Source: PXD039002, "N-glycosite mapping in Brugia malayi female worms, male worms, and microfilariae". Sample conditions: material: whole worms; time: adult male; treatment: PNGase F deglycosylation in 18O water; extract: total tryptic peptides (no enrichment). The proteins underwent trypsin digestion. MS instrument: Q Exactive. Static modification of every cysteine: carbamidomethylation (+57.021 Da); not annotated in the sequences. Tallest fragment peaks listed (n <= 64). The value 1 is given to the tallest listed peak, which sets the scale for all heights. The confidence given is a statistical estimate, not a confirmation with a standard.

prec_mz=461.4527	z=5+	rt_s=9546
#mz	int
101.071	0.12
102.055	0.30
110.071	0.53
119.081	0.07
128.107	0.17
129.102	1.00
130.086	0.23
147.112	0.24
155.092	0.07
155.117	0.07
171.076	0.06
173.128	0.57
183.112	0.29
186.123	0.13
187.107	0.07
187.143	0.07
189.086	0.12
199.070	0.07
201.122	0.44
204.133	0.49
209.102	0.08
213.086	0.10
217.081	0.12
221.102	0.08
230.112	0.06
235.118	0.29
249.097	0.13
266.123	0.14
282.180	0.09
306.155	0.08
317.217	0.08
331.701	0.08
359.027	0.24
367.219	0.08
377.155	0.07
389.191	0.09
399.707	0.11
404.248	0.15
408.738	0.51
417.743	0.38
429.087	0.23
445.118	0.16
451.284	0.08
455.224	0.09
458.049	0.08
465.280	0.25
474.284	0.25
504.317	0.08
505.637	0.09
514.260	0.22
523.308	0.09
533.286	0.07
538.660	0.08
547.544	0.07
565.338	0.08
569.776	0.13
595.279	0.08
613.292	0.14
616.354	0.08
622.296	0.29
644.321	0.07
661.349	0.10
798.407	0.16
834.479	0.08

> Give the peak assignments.
y1 +K	147.11
y2 +G	204.13
y3 +L	317.22
y4 +S	404.25
y5 +E	533.29
y6 +Q	661.35
y7 +H	798.41
y7(2+)	399.71
y9(2+) +TQ	514.26
y11(2+) +SE	622.30
b2 +VT	201.12
b6(2+)	331.70
b7(2+) +A	367.22
b8 +T	834.48
b8(2+)	417.74
b9(2+) +I	474.28
y1-H2O	129.10
y1-NH3	130.09
y2-H2O	186.12
y2-NH3	187.11
y6-NH3	644.32
y8-NH3(2+)	455.22
y10-H2O(2+)	569.78
y11-H2O(2+)	613.29
b2-H2O	183.11
b3-H2O	282.18
b8-H2O(2+)	408.74
b9-H2O(2+)	465.28
b11-H2O(2+)	565.34
a2	173.13
precursor-NH3(5+)	458.05
int(SE-CO)	189.09
int(SE-H2O)	199.07
int(HA)	209.10
int(SE)	217.08
int(TQ)	230.11
int(PH)	235.12
int(QH)	266.12
int(PHA)	306.16
immonium Q	101.07
immonium E	102.06
immonium H	110.07

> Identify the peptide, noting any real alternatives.
* VTVKPHATILSETQHQESLGK [99%]

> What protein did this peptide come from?
Prion-like-, putative (Bma-ketn-1, A0A4E9FQM8), residues 1490 to 1510.